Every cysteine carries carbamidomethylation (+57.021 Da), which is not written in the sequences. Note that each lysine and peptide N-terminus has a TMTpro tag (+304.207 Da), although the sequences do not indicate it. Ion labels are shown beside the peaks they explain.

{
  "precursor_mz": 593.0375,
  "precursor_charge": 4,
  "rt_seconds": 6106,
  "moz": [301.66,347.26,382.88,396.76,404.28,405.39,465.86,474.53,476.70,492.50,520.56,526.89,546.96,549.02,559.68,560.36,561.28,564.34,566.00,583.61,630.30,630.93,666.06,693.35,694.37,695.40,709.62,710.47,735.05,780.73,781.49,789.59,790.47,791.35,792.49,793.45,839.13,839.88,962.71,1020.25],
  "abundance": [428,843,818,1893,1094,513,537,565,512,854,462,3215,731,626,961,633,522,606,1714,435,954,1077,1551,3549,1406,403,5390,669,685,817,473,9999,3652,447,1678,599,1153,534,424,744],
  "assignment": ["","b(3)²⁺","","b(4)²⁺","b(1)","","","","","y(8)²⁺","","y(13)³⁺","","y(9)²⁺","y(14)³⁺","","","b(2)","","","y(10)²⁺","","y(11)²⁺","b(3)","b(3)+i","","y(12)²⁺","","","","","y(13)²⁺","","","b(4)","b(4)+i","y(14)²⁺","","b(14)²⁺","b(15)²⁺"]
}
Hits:
1. VCEVCSAYLGLHDN[Deamidated]DRR (strong)
Modified residues: deamidation on N14; Elemental formula: C92[13C]7H158N28[15N]2O33S2; Theoretical neutral mass: 2368.1225 Da; Intensity explained: 69%; Bond coverage: 11 of 16; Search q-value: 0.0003; Residues the ladder does not order: G10-N14

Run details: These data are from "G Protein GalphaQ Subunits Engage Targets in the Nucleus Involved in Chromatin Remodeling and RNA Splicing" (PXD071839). Organism: Homo sapiens. Recorded for this sample: strain: HEK293A; material: cells; extract: streptavidin pulldown of biotinylated proteins; multiplexed conditions: Galphaq(Q209L)-TurboID, Galphaq(wild type)-TurboID, TurboID-CaaX control. The digesting enzyme was trypsin. Instrument: Orbitrap Fusion (fragmentation by CID). Fragment m/z values are accurate only to about 0.5.